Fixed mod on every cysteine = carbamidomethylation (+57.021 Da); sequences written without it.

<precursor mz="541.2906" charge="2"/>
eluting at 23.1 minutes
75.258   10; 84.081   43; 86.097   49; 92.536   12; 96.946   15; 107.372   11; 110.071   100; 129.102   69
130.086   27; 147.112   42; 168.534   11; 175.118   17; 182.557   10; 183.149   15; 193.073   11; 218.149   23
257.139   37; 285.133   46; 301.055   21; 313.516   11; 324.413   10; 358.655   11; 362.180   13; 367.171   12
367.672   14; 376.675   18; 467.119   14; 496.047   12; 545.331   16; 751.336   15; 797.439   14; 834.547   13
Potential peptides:
1) HFHELSLAK (strong, 90%)
PTMs: none
Molecular formula: C50H76N14O13
Calculated monoisotopic mass: 1080.5716 Da
Share of listed intensity explained: 62%
Bond coverage: 3 of 8
Measured neutral mass: 1080.567 Da
Order taken from the database: H1-F2, H3-L7
Peak labels: 147.112 [y1], 218.149 [y2], 797.439 [y7], 285.133 [b2], 129.102 [y1-H2O], 130.086 [y1-NH3], 367.171 [b6-H2O^2], 257.139 [a2], 84.081 [imm. K-NH3], 86.097 [imm. L/I], 110.071 [imm. H]

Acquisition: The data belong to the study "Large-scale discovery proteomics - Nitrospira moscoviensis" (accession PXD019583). Taxon: Nitrospira moscoviensis. Conditions of this sample: run type: fraction series; strain: M-1; genome: NZ_CP011801.1; material: cells; medium: NOB mineral salts medium with nitrite; setting: membrane bioreactor, steady state; extract: soluble protein fraction, high pH reversed-phase fractionated; fraction: high pH fraction 5. Enzyme: trypsin. The instrument used was Q Exactive.